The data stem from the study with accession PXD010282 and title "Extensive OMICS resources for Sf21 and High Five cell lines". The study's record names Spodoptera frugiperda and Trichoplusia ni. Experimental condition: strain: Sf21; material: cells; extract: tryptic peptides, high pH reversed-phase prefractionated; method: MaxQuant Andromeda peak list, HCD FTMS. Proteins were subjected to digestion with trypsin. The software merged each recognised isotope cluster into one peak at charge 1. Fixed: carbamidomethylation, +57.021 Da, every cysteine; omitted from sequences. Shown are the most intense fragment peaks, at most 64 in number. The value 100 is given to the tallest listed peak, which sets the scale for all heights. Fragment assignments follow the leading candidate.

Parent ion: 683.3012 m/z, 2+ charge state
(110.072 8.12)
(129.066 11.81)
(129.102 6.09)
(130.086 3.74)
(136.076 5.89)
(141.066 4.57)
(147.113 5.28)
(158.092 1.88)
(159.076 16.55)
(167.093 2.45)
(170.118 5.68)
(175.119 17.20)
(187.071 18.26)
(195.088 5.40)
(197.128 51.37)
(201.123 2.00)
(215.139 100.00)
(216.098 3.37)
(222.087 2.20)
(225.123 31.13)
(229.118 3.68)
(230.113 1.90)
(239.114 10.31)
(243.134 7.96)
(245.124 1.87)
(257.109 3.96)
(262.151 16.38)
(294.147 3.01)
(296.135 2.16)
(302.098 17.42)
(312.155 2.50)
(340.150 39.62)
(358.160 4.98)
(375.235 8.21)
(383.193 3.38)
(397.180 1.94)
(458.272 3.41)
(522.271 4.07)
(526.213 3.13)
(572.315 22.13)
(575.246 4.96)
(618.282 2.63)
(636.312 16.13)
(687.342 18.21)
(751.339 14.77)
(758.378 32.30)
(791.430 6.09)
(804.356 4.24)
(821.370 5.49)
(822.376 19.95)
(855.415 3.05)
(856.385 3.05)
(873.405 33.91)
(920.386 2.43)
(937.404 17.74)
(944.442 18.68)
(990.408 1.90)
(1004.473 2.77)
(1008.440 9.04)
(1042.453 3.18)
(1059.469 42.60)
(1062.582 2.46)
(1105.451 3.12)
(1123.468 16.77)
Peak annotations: {"y1-NH3": 158.092, "DA-CO internal": 159.076, "y1": 175.119, "DA internal": 187.071, "LS internal": 201.123, "a2": 215.139, "b2-H2O": 225.123, "ID internal": 229.118, "b2": 243.134, "y2-NH3": 245.124, "y2": 262.151, "DAD internal": 302.098, "b3-H2O": 340.150, "b3": 358.160, "y3": 375.235, "y4-CH4SO": 458.272, "y4": 522.271, "b5-H2O": 526.213, "y5-CH4SO": 572.315, "y5": 636.312, "y6-CH4SO": 687.342, "y6": 751.339, "y7-CH4SO": 758.378, "y7": 822.376, "y8-CH4SO": 873.405, "y8-NH3": 920.386, "y8": 937.404, "y9-CH4SO": 944.442, "y9": 1008.440, "y10-CH4SO": 1059.469, "y10-H2O": 1105.451, "y10": 1123.468}
Sequence: EIDADADNM(+15.99)LSR
Certainty: confident
Also possible: none
Theoretical neutral mass: 1364.5878 Da
Mass error: +0.0 ppm
Intensity explained: 75%
Cleavages seen: 10 of 11
Observed mass: 1364.588 Da
Order not fixed by the main ion series: E1-I2